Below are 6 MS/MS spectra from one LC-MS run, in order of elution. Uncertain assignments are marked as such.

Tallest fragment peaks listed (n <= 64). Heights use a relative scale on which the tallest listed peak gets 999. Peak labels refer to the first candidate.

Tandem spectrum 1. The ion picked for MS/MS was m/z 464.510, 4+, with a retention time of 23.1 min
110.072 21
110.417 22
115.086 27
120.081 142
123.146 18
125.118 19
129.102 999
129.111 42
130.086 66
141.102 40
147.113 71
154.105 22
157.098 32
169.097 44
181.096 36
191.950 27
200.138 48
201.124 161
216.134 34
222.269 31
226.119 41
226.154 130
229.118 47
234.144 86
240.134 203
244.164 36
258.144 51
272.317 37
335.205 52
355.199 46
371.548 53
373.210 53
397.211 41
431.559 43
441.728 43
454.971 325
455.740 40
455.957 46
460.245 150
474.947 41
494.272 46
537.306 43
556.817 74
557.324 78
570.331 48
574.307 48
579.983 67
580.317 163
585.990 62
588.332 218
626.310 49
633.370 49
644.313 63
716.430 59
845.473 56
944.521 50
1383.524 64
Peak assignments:
y1 +K	147.113
y2 +S	234.144
y5 +PKE	588.332
y6 +K	716.430
y7 +E	845.473
y10^2 +PAV	556.817
y10^3	371.548
y15^3	585.990
b2 +VE	229.118
y1-18	129.102
y1-17	130.086
y2-18	216.134
a2	201.124
internal KEP	355.199
internal EPAV	397.211
y10^2+i	557.324
Peptide matches:
1. VEEKKEPAVEKPKESK (prob. 0.99)
Matched intensity: 46%
Protein's organism: Homo sapiens
Observed mass: 1854.011 Da

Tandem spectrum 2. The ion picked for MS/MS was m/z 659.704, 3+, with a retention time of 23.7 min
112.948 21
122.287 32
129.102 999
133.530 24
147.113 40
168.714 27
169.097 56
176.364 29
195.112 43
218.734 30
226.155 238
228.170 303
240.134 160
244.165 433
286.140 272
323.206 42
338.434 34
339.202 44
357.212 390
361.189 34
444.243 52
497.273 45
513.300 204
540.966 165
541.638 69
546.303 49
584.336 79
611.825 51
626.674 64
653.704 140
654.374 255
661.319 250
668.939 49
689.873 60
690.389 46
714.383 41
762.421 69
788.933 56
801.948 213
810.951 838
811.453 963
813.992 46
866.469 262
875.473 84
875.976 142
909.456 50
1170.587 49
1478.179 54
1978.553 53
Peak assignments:
y1 +K	147.113
y2 +P	244.165
y5 +PAT	513.300
y6 +A	584.336
y11	1170.587
y14^2 +PKK	762.421
y15^2 +P	810.951
y15^3	540.966
y16^2 +E	875.473
b2 +VK	228.170
b3 +E	357.212
y1-18	129.102
y2-18	226.155
y15-18^2	801.948
y16-18^2	866.469
b3-18	339.202
precursor-18^3	653.704
internal AP	169.097
internal PP	195.112
internal APA	240.134
internal PPK	323.206
y15^2+i	811.453
y16^2+i	875.976
Peptide matches:
1. VKEPPKKAEEEKAPATPK (prob. 0.90)
Matched intensity: 77%
Protein's organism: Homo sapiens
Observed mass: 1976.090 Da

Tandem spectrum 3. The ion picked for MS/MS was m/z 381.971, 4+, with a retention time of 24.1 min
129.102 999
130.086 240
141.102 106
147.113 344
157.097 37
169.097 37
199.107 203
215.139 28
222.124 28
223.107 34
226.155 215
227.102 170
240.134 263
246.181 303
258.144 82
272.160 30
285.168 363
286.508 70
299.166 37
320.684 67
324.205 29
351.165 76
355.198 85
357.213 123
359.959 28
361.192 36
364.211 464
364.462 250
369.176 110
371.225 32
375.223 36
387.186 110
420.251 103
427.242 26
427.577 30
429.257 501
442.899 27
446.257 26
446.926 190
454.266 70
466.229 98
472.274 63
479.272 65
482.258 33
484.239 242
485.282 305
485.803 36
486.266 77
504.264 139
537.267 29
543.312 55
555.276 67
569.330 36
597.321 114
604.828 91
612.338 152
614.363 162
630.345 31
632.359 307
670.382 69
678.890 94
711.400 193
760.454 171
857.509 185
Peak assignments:
y1 +K	147.113
y2 +V	246.181
y3 +E	375.223
y4 +E	504.264
y5 +K	632.359
y6 +K	760.454
y7 +P	857.509
y7^2	429.257
y7^3	286.508
y8^2 +I	485.803
y8^3	324.205
y10^2 +KE	614.363
y11^2 +E	678.890
y12^3 +P	485.282
y12^4	364.211
b2 +AP	169.097
b5 +EKE	555.276
y1-18	129.102
y1-17	130.086
y3-18	357.213
y7-18^2	420.251
y11-17^2	670.382
b5-18	537.267
a2	141.102
internal PEK	355.198
internal EKE-18	369.176
internal EKE	387.186
internal PEKE	484.239
internal PEKEI	597.321
internal PKKEE	612.338
internal PKKEEV	711.400
y12^4+i	364.462
Peptide matches:
1. APEKEIPKKEEVK (prob. 0.99)
Matched intensity: 70%
Protein's organism: Homo sapiens
Observed mass: 1523.855 Da

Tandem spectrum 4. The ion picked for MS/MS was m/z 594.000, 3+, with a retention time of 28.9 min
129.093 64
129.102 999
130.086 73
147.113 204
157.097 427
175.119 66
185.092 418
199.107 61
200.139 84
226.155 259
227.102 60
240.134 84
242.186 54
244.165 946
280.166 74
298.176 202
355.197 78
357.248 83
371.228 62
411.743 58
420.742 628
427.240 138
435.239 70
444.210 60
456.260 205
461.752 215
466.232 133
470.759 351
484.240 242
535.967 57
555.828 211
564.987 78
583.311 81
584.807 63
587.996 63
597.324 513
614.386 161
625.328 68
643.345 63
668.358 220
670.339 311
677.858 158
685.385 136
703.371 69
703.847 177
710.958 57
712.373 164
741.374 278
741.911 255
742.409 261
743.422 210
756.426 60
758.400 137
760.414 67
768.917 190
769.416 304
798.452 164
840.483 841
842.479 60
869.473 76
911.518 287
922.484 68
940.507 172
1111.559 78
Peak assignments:
y1 +K	147.113
y2 +P	244.165
y3 +I	357.248
y5 +KE	614.386
y6 +E	743.422
y7 +P	840.483
y7^2	420.742
y8 +A	911.518
y8^2	456.260
y10^2 +AK	555.828
y12^2 +ED	677.858
y13^2 +K	741.911
y14^2 +L	798.452
y15^3 +P	564.987
b2 +SP	185.092
b3 +L	298.176
b6 +KED	670.339
b7 +A	741.374
b8 +K	869.473
b8^2	435.239
b9 +A	940.507
b9^2	470.759
b13^2	712.373
b14^2 +I	768.917
y1-18	129.102
y1-17	130.086
y2-18	226.155
y7-18^2	411.743
b3-18	280.166
b9-18^2	461.752
b13-18^2	703.371
a2	157.097
precursor-18^3	587.996
internal PE-28	199.107
internal AK	200.139
internal PE	227.102
internal LK	242.186
internal PEK	355.197
internal LKE	371.228
internal KEDA	444.210
internal PEKE	484.240
internal PLKED	583.311
internal PEKEI	597.324
y13^2+i	742.409
b14^2+i	769.416
Peptide matches:
1. SPLKEDAKAPEKEIPK (prob. 0.99)
Matched intensity: 86%
Protein's organism: Homo sapiens
Observed mass: 1778.978 Da

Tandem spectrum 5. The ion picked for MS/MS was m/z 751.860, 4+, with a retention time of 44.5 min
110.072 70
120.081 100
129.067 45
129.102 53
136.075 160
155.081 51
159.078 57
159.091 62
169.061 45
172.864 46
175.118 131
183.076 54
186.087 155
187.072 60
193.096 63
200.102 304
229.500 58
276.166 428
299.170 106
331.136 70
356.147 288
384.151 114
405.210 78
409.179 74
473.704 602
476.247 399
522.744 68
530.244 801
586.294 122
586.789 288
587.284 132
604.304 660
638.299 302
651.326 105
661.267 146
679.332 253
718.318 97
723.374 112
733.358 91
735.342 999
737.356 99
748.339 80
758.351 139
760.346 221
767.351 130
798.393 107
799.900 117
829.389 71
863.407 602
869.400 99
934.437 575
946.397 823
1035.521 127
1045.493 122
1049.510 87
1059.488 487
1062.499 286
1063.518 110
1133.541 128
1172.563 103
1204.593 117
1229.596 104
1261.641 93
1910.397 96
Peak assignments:
y1 +R	175.118
y2 +T	276.166
y3 +E	405.210
y4 +A	476.247
y5 +Q	604.304
y6 +M	735.342
y7 +Q	863.407
y8 +A	934.437
y9 +Q	1062.499
y10 +A	1133.541
y11 +A	1204.593
y15^2	767.351
b5	661.267
b5^2	331.136
b6 +V	760.346
b7^2 +G	409.179
b8 +E	946.397
b8^2	473.704
b9 +L	1059.488
b9^2	530.244
b10 +L	1172.563
b10^2	586.789
b11 +G	1229.596
b12^2 +Q	679.332
b14^2 +IQ	799.900
b20^2	1035.521
y5-18	586.294
y5-17	587.284
y6-17	718.318
y9-17	1045.493
y9-18^2	522.744
y15-18^2	758.351
internal GA	129.067
internal GE-28	159.078
internal GE-18	169.061
internal GQ	186.087
internal GE	187.072
internal AQ	200.102
internal LGQ	299.170
immonium H	110.072
Peptide matches:
1. HHQEEVGELLGQIQGSGAAQAQMQAETR picked at isotope +1 (prob. 0.75)
2. HHQEEVGELLGQIQ[Deamidated]GSGAAQAQMQAETR (prob. 0.15)
The extra dalton could be deamidation or an isotope peak.
Protein's organism: Homo sapiens
Observed mass: 3003.411 Da (M+1 peak)

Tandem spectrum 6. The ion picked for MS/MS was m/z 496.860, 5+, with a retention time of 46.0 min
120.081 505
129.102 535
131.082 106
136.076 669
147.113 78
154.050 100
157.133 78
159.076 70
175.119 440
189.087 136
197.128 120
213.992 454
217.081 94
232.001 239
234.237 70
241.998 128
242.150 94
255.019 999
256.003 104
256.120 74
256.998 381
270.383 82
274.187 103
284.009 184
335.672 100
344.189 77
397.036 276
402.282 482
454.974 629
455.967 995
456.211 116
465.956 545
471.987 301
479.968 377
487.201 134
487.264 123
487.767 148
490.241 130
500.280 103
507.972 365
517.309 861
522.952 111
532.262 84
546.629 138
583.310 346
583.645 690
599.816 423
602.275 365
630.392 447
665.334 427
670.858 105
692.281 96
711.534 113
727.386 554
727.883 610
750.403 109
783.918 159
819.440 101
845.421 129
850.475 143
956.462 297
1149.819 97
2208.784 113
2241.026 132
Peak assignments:
y1 +R	175.119
y2 +V	274.187
y3 +K	402.282
y4 +D	517.309
y5 +I	630.392
y7 +GY	850.475
y12^2	727.386
y13^2 +L	783.918
y13^3	522.952
y14^2 +A	819.440
y14^3	546.629
b2 +SE	217.081
b5 +KEQ	602.275
y4-17	500.280
b4-18	456.211
a2	189.087
internal DRFA	490.241
immonium F	120.081
immonium Y	136.076
y12^2+i	727.883
Peptide matches:
1. SEKEQLQALNDRFAGYIDKVR (prob. 0.90)
Matched intensity: 36%
Protein's organism: Homo sapiens
Observed mass: 2479.264 Da

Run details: Taxon: Homo sapiens. Protease: trypsin. The fragmentation method was HCD.